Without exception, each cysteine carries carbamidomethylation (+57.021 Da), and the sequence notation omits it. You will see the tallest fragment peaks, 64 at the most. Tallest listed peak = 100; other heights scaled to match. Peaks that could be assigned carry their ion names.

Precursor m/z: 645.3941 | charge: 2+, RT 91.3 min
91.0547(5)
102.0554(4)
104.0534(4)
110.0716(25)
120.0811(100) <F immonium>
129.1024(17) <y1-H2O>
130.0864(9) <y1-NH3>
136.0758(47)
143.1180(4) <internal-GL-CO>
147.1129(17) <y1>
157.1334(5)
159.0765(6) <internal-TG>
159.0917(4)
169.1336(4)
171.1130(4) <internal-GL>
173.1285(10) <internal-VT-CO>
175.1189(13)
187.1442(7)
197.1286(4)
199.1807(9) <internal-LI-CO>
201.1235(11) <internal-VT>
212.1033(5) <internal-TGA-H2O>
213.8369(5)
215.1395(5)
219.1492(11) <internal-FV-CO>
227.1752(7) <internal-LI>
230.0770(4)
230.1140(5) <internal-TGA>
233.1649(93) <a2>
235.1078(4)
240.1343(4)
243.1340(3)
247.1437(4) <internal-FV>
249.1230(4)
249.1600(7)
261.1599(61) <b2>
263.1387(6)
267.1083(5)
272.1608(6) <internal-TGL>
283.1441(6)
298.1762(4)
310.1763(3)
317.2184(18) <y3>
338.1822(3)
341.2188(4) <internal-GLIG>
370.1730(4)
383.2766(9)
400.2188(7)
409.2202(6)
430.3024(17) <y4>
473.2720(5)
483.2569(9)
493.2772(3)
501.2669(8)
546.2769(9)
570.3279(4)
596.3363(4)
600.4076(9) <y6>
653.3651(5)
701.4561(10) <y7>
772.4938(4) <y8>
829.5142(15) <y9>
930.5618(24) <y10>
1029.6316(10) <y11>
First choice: IFVTGATGLIGIK (prob. 99%)
Molecular formula: C61H104N14O16
Calculated mass: 1288.7755 Da
Explained intensity: 65%

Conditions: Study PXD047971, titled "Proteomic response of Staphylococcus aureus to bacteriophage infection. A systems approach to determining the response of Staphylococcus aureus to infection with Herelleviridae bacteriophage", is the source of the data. Sample organism: Staphylococcus aureus. Sample details: strain: SA191REV (sequence type 239); material: cells; medium: LB. Digestion enzyme: trypsin. These spectra were measured on Q Exactive HF.